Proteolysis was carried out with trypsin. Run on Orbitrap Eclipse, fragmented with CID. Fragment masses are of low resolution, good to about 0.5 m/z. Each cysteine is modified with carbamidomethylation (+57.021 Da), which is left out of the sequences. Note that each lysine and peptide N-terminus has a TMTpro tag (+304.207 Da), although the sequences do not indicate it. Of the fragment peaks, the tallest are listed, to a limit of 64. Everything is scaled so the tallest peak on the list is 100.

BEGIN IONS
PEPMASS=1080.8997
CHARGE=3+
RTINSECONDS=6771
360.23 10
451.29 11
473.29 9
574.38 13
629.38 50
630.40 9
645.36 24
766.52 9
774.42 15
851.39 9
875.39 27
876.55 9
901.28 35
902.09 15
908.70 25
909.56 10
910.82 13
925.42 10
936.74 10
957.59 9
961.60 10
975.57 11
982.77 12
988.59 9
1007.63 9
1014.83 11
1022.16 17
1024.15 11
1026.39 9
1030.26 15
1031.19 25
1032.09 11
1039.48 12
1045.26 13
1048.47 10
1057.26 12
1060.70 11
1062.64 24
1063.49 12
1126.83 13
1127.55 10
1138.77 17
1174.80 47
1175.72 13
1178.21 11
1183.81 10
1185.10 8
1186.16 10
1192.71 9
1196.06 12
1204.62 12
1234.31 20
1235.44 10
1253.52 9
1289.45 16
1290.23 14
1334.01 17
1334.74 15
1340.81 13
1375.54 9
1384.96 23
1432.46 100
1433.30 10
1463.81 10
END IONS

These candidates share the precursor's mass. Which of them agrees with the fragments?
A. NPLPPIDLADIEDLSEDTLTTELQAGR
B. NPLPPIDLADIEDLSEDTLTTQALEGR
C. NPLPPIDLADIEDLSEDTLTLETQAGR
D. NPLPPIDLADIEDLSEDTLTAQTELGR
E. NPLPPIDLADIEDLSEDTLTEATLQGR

Answer: E, NPLPPIDLADIEDLSEDTLTEATLQGR.

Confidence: high, 99%
Ion assignments: 360.23 is y3, 473.29 is y4, 574.38 is y5, 629.38 is b3, 630.40 is b3 M+1, 645.36 is y6, 774.42 is y7, 875.39 is y8, 876.55 is y8 M+1, 988.59 is y9, 1039.48 is y19++, 1127.55 is b18++, 1174.80 is b19-H2O++, 1183.81 is b19++, 1204.62 is y11, 1234.31 is b20++, 1384.96 is b23++, 1432.46 is b24-H2O++, 1463.81 is b11